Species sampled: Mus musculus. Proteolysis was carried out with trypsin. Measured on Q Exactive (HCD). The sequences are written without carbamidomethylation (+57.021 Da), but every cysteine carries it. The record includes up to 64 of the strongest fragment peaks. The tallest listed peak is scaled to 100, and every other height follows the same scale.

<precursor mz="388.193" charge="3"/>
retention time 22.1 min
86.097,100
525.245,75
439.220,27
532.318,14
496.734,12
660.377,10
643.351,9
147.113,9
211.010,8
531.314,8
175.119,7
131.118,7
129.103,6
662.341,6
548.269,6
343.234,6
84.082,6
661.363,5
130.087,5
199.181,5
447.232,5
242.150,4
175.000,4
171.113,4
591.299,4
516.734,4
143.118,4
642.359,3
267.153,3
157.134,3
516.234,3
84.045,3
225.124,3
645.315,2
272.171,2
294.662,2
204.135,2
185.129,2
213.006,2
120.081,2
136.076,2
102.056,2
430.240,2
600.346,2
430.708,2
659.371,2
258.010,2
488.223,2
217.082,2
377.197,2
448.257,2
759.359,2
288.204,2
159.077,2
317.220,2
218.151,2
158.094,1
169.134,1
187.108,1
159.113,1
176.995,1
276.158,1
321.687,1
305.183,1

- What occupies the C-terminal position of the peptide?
  R, arginine.

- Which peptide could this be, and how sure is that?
  LGDTNERAMR [confident]

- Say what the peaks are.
  86.10 -> immonium L/I, 525.25 -> y9++, 439.22 -> y7++, 496.73 -> y8++, 175.12 -> y1, 662.34 -> y5, 171.11 -> b2, 516.73 -> y9-NH3++, 143.12 -> a2, 267.15 -> y4++, 516.23 -> y9-H2O++, 84.05 -> immonium E-H2O, 645.32 -> y5-NH3, 102.06 -> immonium E, 430.71 -> y7-NH3++, 488.22 -> y8-NH3++, 217.08 -> internal DT, 377.20 -> y3, 759.36 -> y6-NH3, 158.09 -> y1-NH3